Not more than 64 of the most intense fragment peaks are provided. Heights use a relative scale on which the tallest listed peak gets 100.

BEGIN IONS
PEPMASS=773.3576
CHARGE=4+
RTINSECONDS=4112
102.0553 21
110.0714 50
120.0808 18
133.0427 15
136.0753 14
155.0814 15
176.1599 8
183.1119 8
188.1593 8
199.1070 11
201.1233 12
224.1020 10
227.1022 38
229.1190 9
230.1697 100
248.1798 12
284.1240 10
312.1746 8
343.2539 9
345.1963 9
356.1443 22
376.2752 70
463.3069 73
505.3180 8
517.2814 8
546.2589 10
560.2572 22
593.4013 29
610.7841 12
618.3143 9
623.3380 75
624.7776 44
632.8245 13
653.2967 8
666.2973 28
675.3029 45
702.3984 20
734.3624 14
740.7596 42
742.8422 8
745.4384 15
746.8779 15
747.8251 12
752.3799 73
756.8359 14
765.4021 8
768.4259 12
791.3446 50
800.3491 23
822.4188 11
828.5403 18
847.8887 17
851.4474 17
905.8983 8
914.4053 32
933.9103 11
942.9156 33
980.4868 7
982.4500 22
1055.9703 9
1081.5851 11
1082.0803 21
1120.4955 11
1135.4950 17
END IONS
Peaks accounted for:
- 102.0553: E immonium
- 110.0714: H immonium
- 120.0808: F immonium
- 133.0427: C(cam) immonium
- 136.0753: Y immonium
- 155.0814: internal GP
- 183.1119: internal SL-18
- 199.1070: internal PE-28
- 201.1233: internal SL
- 227.1022: internal PE
- 229.1190: internal LD
- 230.1697: whole tag
- 284.1240: internal GPE
- 312.1746: y3^2+
- 345.1963: b1
- 356.1443: internal PEE
- 376.2752: y1
- 463.3069: y2
- 517.2814: b3
- 560.2572: b8^2+
- 623.3380: y3
- 624.7776: b9^2+
- 666.2973: b10-18^2+
- 675.3029: b10^2+
- 734.3624: y4-18
- 747.8251: b11-18^2+
- 752.3799: y4
- 756.8359: b11^2+
- 765.4021: b5
- 791.3446: b12-18^2+
- 800.3491: b12^2+
- 822.4188: b6
- 847.8887: b13-18^2+
- 851.4474: y5
- 914.4053: b14^2+
- 933.9103: b15-18^2+
- 942.9156: b15^2+
- 980.4868: y6
- 982.4500: b7
- 1055.9703: b17^2+
Putative IDs:
  [+229.1629]-DTATFGC[+57.0215]HETYSLDGPEEVEC[+57.0215]SK[+229.1629] (99%)
Formula: C125[13C]8H202N30[15N]2O48S2 | Precursor mass error: +0.4 ppm | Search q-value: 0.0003 | Protein match: Beta-2-glycoprotein 1 (APOH, P17690) | Taxon: Bos taurus | Measured neutral mass: 3089.401 Da

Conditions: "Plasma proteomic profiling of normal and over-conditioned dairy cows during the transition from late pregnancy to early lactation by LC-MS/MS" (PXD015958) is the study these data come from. This sample is of Bos taurus origin. Sample conditions: strain: Holstein; material: blood plasma. Digestion: trypsin. Spectra from Q Exactive Plus.